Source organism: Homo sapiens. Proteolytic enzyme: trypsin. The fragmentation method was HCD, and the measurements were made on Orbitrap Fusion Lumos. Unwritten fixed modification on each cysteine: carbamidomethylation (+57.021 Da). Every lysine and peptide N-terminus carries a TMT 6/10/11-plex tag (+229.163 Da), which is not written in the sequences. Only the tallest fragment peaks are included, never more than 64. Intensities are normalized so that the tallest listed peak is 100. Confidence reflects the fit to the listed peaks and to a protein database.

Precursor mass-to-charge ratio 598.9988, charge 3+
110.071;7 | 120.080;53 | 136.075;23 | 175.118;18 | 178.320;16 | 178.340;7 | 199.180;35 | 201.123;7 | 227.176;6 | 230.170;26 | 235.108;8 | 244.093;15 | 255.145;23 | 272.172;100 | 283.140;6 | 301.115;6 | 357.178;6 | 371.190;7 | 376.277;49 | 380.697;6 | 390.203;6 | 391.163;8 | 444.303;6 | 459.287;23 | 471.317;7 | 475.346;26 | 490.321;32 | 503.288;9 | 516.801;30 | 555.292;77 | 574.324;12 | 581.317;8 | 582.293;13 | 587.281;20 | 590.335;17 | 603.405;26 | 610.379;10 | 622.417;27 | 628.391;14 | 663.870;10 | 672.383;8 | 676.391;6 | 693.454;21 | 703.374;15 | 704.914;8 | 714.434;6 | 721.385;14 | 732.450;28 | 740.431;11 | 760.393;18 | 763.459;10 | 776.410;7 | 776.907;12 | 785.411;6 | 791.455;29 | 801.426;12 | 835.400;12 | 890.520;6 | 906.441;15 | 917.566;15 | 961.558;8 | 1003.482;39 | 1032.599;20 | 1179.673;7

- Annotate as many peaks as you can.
  120.080	imm. F
376.277	y1
1003.482	b8
622.417	y3
230.170	intact tag
475.346	y2
693.454	y4
760.393	b5
244.093	int AGD
703.374	b4
574.324	b3
503.288	b2
390.203	b1
890.520	y6-NH3
301.115	int GAGD

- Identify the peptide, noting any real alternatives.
  CLAEGAGDVAFVK
Posterior probability: 99%
Apparently also in the isolation window: ITPSYVAFTPEGER (3+), giving y1 175.118, b2 444.303, y5 587.281, b4 628.391, b5 791.455, y7 835.400, y8 906.441, b7 961.558